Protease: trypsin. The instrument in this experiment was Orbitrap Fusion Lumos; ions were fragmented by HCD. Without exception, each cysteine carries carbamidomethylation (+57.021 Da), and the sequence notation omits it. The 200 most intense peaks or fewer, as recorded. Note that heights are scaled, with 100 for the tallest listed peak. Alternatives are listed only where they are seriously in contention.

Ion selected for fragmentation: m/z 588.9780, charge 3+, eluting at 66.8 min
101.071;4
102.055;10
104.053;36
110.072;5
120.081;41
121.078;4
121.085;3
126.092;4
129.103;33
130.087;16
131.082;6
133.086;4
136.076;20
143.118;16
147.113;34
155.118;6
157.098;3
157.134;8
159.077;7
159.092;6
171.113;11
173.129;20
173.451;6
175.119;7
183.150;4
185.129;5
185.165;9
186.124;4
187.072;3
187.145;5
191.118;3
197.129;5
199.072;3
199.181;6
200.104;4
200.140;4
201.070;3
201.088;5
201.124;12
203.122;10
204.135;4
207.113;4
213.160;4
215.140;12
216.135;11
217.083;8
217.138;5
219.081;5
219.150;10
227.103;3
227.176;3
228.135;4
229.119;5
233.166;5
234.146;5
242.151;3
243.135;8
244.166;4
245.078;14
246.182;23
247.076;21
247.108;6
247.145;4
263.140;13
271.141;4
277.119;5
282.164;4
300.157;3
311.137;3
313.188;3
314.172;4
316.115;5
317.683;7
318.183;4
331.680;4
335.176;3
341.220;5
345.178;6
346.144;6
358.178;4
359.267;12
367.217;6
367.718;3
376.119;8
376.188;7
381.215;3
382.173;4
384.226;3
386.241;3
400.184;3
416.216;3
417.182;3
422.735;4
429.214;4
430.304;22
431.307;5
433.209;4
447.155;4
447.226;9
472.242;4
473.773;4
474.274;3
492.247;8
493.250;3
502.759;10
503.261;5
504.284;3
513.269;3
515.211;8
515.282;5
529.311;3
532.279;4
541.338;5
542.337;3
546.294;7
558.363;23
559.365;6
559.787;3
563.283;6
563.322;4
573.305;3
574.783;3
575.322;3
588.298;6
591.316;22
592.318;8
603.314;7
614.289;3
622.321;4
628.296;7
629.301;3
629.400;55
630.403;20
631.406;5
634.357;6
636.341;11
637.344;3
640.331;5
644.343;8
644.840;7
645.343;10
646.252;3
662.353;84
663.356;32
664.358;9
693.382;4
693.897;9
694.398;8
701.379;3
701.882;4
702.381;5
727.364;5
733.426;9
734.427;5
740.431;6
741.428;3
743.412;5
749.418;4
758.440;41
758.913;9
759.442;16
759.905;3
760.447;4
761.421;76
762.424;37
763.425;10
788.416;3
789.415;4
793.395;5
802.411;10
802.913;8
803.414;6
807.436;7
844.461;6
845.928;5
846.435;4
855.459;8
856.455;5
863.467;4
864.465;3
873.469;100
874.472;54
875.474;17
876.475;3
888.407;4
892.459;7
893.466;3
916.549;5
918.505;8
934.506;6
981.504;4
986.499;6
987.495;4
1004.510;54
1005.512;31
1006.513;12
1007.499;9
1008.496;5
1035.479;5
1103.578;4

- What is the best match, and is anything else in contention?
  SKEFVAVMDEAQALVK
Chance of being right: 99%
Close rivals: none

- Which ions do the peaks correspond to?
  [(101.071, "imm Q"), (102.055, "imm E"), (104.053, "imm M"), (120.081, "imm F"), (121.085, "imm F isotope"), (129.103, "y(1)-H2O"), (130.087, "y(1)-NH3"), (143.118, "int. VA-CO"), (147.113, "y(1)"), (157.134, "int. AL-CO"), (171.113, "int. VA"), (185.129, "int. AL"), (185.165, "int. LV-CO"), (200.104, "int. AQ"), (201.088, "int. EA"), (213.160, "int. LV"), (216.135, "b(2)"), (217.083, "int. DE-CO"), (219.081, "int. MD-CO"), (219.150, "int. FV-CO"), (245.078, "int. DE"), (246.182, "y(2)"), (247.076, "int. MD"), (247.145, "int. FV"), (271.141, "int. AQA"), (277.119, "int. EF"), (313.188, "int. QAL"), (316.115, "int. DEA"), (318.183, "int. FVA"), (331.680, "b(6)^2"), (345.178, "b(3)"), (346.144, "int. VMD"), (358.178, "int. EFV-H2O"), (359.267, "y(3)"), (376.119, "int. MDE"), (376.188, "int. EFV"), (381.215, "b(7)^2"), (384.226, "int. AQAL"), (400.184, "int. EAQA"), (417.182, "int. AVMD"), (430.304, "y(4)"), (431.307, "y(4) isotope"), (447.155, "int. MDEA"), (447.226, "int. EFVA"), (492.247, "b(4)"), (493.250, "b(4) isotope"), (502.759, "y(9)^2"), (503.261, "y(9)^2 isotope"), (504.284, "int. KEFV"), (541.338, "y(5)-NH3"), (542.337, "y(5)-NH3 isotope"), (558.363, "y(5)"), (559.365, "y(5) isotope"), (563.322, "a(5)"), (573.305, "b(5)-H2O"), (591.316, "b(5)"), (592.318, "b(5) isotope"), (629.400, "y(6)"), (630.403, "y(6) isotope"), (631.406, "y(6) 2nd isotope"), (634.357, "a(6)"), (644.343, "b(6)-H2O"), (662.353, "b(6)"), (663.356, "b(6) isotope"), (664.358, "b(6) 2nd isotope"), (701.882, "y(13)-H2O^2"), (702.381, "y(13)-H2O^2 isotope"), (733.426, "a(7)"), (734.427, "a(7) isotope"), (740.431, "y(7)-H2O"), (741.428, "y(7)-H2O isotope"), (743.412, "b(7)-H2O"), (758.440, "y(7)"), (759.442, "y(7) isotope"), (760.447, "y(7) 2nd isotope"), (761.421, "b(7)"), (762.424, "b(7) isotope"), (763.425, "b(7) 2nd isotope"), (855.459, "y(8)-H2O"), (856.455, "y(8)-H2O isotope"), (864.465, "a(8)"), (873.469, "y(8)"), (874.472, "y(8) isotope"), (875.474, "y(8) 2nd isotope"), (876.475, "y(8) 3rd isotope"), (892.459, "b(8)"), (893.466, "b(8) isotope"), (986.499, "y(9)-H2O"), (987.495, "y(9)-H2O isotope"), (1004.510, "y(9)"), (1005.512, "y(9) isotope"), (1006.513, "y(9) 2nd isotope"), (1007.499, "b(9)"), (1008.496, "b(9) isotope"), (1103.578, "y(10)")]

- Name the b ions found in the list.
  b2, b3, b4, b5, b6, b7, b8 and b9.

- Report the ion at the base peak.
  At m/z 873.469: y(8), corresponding to the last 8 residues (DEAQALVK), charge 1+.

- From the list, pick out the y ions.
  y1, y2, y3, y4, y5, y6, y7, y8, y9 and y10.

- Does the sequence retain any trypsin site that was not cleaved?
  n = 1; after K2.